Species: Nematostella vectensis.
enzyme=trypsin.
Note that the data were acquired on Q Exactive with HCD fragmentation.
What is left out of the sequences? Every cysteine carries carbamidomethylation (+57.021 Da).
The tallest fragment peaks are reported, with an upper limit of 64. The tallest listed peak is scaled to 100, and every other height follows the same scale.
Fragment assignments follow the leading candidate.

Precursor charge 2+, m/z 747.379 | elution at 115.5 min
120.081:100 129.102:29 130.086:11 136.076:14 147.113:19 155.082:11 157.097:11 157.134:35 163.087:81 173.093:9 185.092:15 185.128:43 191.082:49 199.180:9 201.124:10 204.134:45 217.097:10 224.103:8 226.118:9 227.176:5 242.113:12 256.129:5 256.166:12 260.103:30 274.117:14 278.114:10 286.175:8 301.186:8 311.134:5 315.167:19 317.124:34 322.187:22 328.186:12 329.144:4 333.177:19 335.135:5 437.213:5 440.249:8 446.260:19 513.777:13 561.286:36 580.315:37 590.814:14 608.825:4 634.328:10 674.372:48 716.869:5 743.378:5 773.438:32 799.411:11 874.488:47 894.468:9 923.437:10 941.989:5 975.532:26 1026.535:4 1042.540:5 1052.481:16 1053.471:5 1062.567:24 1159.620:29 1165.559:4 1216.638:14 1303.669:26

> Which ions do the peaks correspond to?
m/z 147.113: y(1) +K
m/z 204.134: y(2) +G
m/z 333.177: y(3) +E
m/z 446.260: y(4) +L
m/z 561.286: y(5) +D
m/z 674.372: y(6) +I
m/z 773.438: y(7) +V
m/z 874.488: y(8) +T
m/z 975.532: y(9) +T
m/z 1062.567: y(10) +S
m/z 1159.620: y(11) +P
m/z 580.315: y(11)^2
m/z 1216.638: y(12) +G
m/z 608.825: y(12)^2
m/z 1303.669: y(13) +S
m/z 191.082: b(1) +(carb)-F
m/z 278.114: b(2) +S
m/z 335.135: b(3) +G
m/z 129.102: y(1)-18
m/z 130.086: y(1)-17
m/z 315.167: y(3)-18
m/z 260.103: b(2)-18
m/z 317.124: b(3)-18
m/z 163.087: a(1)
m/z 155.082: int. GP
m/z 157.097: int. PS-28
m/z 185.092: int. PS
m/z 201.124: int. TV
m/z 224.103: int. SGP-18
m/z 242.113: int. SGP
m/z 328.186: int. VID
m/z 329.144: int. SGPS
m/z 120.081: immonium F

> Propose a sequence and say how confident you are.
(carb)-FSGPSTTVIDLEGK
Chance of being right: 85%

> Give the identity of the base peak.
It is immonium F at m/z 120.081: the immonium ion of phenylalanine.